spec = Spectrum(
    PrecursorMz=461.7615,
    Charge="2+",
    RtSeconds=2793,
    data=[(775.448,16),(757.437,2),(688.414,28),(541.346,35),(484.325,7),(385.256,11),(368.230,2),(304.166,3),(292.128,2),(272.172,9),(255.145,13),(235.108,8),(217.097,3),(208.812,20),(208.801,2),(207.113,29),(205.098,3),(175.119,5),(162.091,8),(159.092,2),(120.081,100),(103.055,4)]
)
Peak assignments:
ion	m/z
Imm-F	120.081
y5	541.346
a2	207.113
y6	688.414
y7	775.448
y2-NH3	255.145
y3	385.256
y2	272.172
b2	235.108
y4	484.325
y1	175.119
b2-H2O	217.097
int(FG)	205.098
int(FGV)	304.166
y3-NH3	368.230
y7-H2O	757.437
int(SFG)	292.128
Top candidate: FSFGVLPR, probability 0.99
PTMs: none
Molecular formula: C45H67N11O10
Theoretical neutral mass: 921.5072 Da
Precursor error: +1.3 ppm
Cleavages seen: 7 of 7
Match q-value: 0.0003
Measured neutral mass: 921.508 Da

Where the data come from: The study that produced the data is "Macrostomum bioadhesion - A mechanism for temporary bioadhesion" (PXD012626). Organism of origin: Macrostomum lignano. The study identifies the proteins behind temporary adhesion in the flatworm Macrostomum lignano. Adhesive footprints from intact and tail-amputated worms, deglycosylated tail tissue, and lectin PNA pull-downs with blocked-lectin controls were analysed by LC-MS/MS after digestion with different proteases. The sample: strain: DV1; material: tail tissue; extract: deglycosylated. Peptides were generated by digestion with trypsin. Instrument: Q Exactive; fragmentation: HCD.